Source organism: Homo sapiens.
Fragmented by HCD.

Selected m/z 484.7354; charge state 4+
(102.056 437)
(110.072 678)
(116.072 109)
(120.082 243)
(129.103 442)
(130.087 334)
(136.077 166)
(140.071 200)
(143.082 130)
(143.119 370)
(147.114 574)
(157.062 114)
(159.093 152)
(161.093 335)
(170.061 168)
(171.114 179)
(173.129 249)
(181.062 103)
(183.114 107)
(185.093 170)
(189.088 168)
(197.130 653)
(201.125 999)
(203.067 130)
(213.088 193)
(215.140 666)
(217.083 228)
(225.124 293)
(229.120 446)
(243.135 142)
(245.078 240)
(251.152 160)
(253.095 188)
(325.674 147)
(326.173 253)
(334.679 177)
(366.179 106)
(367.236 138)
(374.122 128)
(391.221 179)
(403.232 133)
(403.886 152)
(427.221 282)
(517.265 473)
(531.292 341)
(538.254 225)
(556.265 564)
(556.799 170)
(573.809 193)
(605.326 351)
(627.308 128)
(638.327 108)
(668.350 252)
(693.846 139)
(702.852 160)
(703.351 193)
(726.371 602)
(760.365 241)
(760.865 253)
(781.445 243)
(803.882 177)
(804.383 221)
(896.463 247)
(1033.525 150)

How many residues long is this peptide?
Residues: 16.

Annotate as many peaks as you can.
imm. E	102.056
imm. H	110.072
a2	201.125
b2	229.120
y5-18(2+)	325.674
y5(2+)	334.679
int. IHD	366.179
int. DEE	374.122
y6(2+)	391.221
y3	403.232
y8(2+)	517.265
y4	531.292
y9(2+)	573.809
y10(2+)	638.327
y5	668.350
y11-18(2+)	693.846
y11(2+)	702.852
y11(2+) isotope	703.351
y12(2+)	760.365
y12(2+) isotope	760.865
y13(2+)	803.882
y13(2+) isotope	804.383
y7	896.463
y8	1033.525

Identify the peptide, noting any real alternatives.
VETSDEEIHDLHQRID
Conf.: 99%
Lower-ranked matches: none found